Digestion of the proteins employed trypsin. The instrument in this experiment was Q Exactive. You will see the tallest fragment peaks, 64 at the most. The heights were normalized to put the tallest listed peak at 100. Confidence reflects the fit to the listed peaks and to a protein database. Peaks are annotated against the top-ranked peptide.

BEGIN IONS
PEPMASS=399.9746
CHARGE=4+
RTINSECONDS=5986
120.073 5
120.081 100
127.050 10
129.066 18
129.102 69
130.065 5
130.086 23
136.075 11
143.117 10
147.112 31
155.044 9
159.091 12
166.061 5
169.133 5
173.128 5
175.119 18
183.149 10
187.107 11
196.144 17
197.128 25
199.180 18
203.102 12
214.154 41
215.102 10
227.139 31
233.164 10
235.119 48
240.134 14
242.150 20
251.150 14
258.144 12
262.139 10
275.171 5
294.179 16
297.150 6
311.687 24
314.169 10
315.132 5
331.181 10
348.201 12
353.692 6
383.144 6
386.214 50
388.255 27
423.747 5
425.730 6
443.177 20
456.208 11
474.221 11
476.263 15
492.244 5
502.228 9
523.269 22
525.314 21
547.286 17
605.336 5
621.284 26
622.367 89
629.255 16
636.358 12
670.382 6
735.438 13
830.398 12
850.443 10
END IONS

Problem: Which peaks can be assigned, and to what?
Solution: 120.081 imm. F; 622.367 y5; 129.102 y1-H2O; 147.112 y1; 388.255 y3; 621.284 b5; 311.687 y5^2; 130.086 y1-NH3; 525.314 y4; 476.263 internal-QIPH; 258.144 y2-NH3; 348.201 internal-IPH; 203.102 a2; 474.221 b4; 456.208 b4-H2O; 275.171 y2; 423.747 y7-NH3^2; 605.336 y5-NH3

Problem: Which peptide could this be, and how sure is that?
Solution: TEKDFIQIPHLQK, probability 99%

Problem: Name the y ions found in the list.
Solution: y1, y2, y3, y4 and y5.

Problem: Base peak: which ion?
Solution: The ion observed at m/z 120.081 is imm. F. It represents the immonium ion of phenylalanine.

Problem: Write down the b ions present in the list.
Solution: b4 and b5.